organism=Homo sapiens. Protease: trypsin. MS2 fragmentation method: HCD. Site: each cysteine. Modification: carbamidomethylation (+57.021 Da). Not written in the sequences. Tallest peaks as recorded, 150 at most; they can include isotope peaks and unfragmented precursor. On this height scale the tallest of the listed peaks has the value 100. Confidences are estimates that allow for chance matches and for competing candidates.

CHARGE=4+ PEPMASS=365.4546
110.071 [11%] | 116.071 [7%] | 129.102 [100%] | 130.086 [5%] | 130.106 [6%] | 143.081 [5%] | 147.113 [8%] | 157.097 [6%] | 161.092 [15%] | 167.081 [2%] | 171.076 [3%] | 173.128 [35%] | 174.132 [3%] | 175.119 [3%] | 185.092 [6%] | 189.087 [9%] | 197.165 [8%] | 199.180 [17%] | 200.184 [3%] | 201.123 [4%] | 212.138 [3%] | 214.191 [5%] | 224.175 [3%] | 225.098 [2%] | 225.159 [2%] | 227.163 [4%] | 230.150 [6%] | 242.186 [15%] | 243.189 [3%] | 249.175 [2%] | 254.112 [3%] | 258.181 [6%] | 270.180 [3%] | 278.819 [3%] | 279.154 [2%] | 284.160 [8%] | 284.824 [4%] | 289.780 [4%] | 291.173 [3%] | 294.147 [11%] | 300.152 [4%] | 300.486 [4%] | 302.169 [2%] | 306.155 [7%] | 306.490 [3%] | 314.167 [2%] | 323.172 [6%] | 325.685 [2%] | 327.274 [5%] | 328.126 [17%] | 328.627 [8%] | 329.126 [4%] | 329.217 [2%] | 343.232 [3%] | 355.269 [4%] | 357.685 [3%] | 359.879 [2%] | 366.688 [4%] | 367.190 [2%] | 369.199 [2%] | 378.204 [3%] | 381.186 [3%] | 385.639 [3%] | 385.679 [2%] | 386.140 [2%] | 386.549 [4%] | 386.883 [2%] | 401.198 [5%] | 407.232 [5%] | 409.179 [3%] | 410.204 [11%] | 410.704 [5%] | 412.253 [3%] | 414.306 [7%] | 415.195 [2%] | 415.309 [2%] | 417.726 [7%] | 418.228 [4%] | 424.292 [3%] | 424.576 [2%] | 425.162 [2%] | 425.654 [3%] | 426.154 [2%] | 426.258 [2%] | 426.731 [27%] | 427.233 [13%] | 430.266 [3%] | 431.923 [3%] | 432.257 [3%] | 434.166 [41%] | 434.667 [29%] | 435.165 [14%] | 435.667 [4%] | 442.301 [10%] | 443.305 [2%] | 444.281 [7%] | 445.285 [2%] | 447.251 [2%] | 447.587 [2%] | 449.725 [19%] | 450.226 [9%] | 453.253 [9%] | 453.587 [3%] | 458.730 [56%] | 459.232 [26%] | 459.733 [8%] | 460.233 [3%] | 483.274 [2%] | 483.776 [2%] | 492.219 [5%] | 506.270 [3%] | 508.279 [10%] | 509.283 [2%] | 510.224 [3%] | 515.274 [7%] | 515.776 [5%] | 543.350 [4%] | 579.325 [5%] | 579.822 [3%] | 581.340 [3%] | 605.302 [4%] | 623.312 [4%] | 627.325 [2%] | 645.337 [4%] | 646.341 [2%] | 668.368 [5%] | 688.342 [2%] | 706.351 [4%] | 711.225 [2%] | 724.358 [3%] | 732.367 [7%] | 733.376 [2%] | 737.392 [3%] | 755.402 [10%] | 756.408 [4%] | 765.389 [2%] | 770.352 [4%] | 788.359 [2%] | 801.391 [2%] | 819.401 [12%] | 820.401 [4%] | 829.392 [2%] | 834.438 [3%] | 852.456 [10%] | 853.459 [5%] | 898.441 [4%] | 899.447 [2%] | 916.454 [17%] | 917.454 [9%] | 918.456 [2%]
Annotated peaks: y1 +K at 147.113, y2 +M[Oxidation] at 294.147, y3 +L at 407.232, y4 +T at 508.279, y5 +H at 645.337, y5 2+ at 323.172, y6 +S at 732.367, y7 +S at 819.401, y7 2+ at 410.204, y8 +P at 916.454, y8 2+ at 458.730, y8 3+ at 306.155, y9 2+ +I at 515.274, y10 2+ +K at 579.325, y10 3+ at 386.549, y12 3+ +SI at 453.253, b2 +TS at 189.087, b3 +I at 302.169, b4 +K at 430.266, b5 +I at 543.350, y1-H2O at 129.102, y1-NH3 at 130.086, y2-CH4SO at 230.150, y3-CH4SO at 343.232, y4-CH4SO at 444.281, y5-CH4SO at 581.340, y5-H2O at 627.325, y5-CH4SO 2+ at 291.173, y5-H2O 2+ at 314.167, y6-CH4SO at 668.368, y6-H2O 2+ at 357.685, y7-CH4SO at 755.402, y7-H2O at 801.391, y7-CH4SO 2+ at 378.204, y7-H2O 2+ at 401.198, y8-CH4SO at 852.456, y8-H2O at 898.441, y8-CH4SO 2+ at 426.731, y8-H2O 2+ at 449.725, y9-CH4SO 2+ at 483.274, y9-H2O 2+ at 506.270, b2-H2O at 171.076, b3-H2O at 284.160, b4-H2O at 412.253, a2 at 161.092, int(SIK) at 329.217, int(IKI) at 355.269, int(SIKI) at 442.301, int(PSSHTL) at 623.312, imm H at 110.071, y1-H2O isotope at 130.106, y8 3+ isotope at 306.490, y10 3+ isotope at 386.883, y7 2+ isotope at 410.704, y8-CH4SO 2+ isotope at 427.233, int(SIKI) isotope at 443.305, y4-CH4SO isotope at 445.285, y8-H2O 2+ isotope at 450.226, y12 3+ isotope at 453.587, y8 2+ isotope at 459.232, y8 2+ 2nd isotope at 459.733, y8 2+ 3rd isotope at 460.233, y9-CH4SO 2+ isotope at 483.776, y4 isotope at 509.283, y9 2+ isotope at 515.776, y10 2+ isotope at 579.822, y5 isotope at 646.341, y6 isotope at 733.376, y7-CH4SO isotope at 756.408, y7 isotope at 820.401, y8-CH4SO isotope at 853.459, y8-H2O isotope at 899.447, y8 isotope at 917.454, y8 2nd isotope at 918.456
Top candidate: TSIKIPSSHTLM[Oxidation]K
Conf.: 0.99
Other candidates: none
Modifications: oxidation on M12
Elemental formula: C63H111N17O20S
Explained intensity: 60%
Protein: Tumor necrosis factor ligand superfamily member 11 (TNFSF11, O14788)
Species: Homo sapiens